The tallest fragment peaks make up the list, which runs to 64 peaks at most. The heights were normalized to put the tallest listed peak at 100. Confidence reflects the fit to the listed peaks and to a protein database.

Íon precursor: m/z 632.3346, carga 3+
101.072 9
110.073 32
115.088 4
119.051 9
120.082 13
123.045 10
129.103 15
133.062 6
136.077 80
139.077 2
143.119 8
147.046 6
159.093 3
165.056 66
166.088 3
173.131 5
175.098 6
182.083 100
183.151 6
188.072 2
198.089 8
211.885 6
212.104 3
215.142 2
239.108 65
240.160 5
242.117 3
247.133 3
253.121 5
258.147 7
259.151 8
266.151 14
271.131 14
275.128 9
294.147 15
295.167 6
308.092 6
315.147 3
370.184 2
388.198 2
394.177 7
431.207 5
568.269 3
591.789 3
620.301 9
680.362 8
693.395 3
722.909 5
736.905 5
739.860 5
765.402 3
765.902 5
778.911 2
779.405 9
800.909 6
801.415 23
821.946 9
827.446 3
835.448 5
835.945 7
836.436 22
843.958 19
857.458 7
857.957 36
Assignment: no reliable match
Precursor neutral mass: 1893.982 Da

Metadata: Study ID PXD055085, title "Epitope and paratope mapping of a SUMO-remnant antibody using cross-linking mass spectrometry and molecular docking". Sample from Oryctolagus sp. 'Rabbit_OD'. Sample details: material: purified SUMO-remnant antibody; treatment: cross-linked with NQTGG peptide (DSS). The proteins were cleaved with chymotrypsin.